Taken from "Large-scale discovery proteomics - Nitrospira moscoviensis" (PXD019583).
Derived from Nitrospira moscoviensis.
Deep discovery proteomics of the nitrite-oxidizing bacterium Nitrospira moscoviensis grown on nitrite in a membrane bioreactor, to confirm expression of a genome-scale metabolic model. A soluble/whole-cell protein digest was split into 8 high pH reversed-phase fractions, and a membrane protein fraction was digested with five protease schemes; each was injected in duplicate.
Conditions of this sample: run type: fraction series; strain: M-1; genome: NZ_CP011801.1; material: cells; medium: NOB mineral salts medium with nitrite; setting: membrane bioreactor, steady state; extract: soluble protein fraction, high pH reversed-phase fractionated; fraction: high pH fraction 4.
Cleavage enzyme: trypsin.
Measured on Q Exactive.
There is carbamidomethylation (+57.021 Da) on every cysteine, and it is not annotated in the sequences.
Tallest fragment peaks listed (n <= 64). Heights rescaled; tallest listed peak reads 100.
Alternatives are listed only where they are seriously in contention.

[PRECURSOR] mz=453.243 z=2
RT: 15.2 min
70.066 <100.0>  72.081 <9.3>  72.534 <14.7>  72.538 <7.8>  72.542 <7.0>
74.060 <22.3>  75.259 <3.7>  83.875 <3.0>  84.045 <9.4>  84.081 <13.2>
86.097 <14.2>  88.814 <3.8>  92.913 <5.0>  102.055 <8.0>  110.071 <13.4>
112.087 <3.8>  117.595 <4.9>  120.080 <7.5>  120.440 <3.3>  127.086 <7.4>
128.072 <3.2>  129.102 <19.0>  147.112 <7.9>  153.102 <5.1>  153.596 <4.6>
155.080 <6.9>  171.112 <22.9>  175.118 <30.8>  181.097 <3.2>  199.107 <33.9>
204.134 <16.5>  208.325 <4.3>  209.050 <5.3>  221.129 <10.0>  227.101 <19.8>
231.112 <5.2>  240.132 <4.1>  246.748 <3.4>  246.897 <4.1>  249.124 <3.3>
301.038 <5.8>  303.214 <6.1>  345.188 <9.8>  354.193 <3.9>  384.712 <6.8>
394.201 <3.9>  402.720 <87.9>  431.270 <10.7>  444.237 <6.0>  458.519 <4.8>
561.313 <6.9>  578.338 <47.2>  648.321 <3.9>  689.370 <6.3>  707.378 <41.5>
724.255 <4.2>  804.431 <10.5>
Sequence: TPEFQKR, probability 0.99
PTMs: none; Theoretical neutral mass: 904.4767 Da; Bond coverage: 6 of 6; Protein: Peroxiredoxin (bcp3, A0A0K2GCR5); Residues: 56-62; Organism: Nitrospira moscoviensis; Observed mass: 904.471 Da; Peptide ends: one end was not made by the enzyme; Stretches of unproven order: none
What each peak is: imm. P 70.07, y6++ 402.72, y4 578.34, y5 707.38, b2 199.11, y1 175.12, a2 171.11, a1 74.06, int(PE) 227.10, imm. K-NH3 84.08, y3 431.27, y6 804.43, y5-H2O++ 345.19, imm. E-H2O 84.05, imm. E 102.06, imm. F 120.08, y4-NH3 561.31, y5-H2O 689.37, y2 303.21, precursor-H2O++ 444.24, y5++ 354.19, imm. R-NH3 112.09, b2-H2O 181.10